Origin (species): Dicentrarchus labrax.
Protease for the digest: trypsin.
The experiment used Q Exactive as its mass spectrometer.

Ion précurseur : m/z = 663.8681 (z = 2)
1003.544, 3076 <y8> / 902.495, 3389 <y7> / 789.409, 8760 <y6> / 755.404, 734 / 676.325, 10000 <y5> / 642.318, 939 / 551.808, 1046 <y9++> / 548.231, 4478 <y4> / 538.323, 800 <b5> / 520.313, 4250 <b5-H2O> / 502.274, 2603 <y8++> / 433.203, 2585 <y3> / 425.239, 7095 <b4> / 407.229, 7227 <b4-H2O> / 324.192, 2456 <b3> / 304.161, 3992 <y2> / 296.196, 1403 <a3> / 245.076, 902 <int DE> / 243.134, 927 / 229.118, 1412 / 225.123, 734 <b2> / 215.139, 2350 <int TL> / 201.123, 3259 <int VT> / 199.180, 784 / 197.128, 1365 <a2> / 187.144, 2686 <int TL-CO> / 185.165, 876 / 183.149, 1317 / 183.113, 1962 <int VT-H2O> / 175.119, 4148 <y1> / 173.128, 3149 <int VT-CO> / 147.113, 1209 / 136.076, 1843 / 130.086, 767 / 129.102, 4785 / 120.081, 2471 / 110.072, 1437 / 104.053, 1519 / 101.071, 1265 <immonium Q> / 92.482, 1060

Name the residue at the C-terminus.
Residue: arginine (R).

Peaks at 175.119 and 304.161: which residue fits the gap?
A gap of 129.042 fits glutamate (E), residue mass 129.043.

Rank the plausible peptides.
(pyro)-QLVTLLKDEER (confident)

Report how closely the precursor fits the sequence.
Theoretical m/z 663.8668; mass error +1.9 ppm.

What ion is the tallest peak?
Ion: y5. m/z: 676.325. Corresponds to the last 5 residues (KDEER), charge 1+.

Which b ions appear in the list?
b2, b3, b4 and b5.